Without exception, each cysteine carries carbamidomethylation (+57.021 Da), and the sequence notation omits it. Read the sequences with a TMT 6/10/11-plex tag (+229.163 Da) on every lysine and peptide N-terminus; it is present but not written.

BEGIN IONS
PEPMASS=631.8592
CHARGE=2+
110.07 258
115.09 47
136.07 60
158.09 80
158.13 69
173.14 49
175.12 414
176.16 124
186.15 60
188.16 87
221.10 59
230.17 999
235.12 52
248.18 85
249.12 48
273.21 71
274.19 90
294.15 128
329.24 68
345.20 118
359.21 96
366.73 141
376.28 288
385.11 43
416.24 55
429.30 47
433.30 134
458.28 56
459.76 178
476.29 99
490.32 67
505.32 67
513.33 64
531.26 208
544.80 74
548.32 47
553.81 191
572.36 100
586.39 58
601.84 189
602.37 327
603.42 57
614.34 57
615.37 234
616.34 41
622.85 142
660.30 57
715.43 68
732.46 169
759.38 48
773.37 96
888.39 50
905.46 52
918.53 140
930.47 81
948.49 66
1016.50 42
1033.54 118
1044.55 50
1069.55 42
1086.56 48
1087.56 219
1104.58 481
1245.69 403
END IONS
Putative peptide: DADEAKR (prob. 85%)
Modifications: only the fixed ones; Molecular formula: C47[13C]8H93N13[15N]2O18; Bonds covered: 5 of 6; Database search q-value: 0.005; From protein: Aspartate aminotransferase, mitochondrial (GOT2, P00505); Observed mass: 1261.704 Da; Order taken from the database: A5-K6
Peak annotations:
- y1+, 175.12
- y3+, 603.42
- y4+, 732.46
- y4++, 366.73
- y6+, 918.53
- y6++, 459.76
- b1+, 345.20
- b2+, 416.24
- b3+, 531.26
- b4+, 660.30
- b6++, 544.80
- y3-NH3+, 586.39
- y4-NH3+, 715.43
- precursor-H2O++, 622.85
- tag ion, 230.17

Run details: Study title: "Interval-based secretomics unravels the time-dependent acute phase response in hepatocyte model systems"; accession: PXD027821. Source organism: Homo sapiens. Cleaved with trypsin. Tandem mass spectra were obtained on Q Exactive.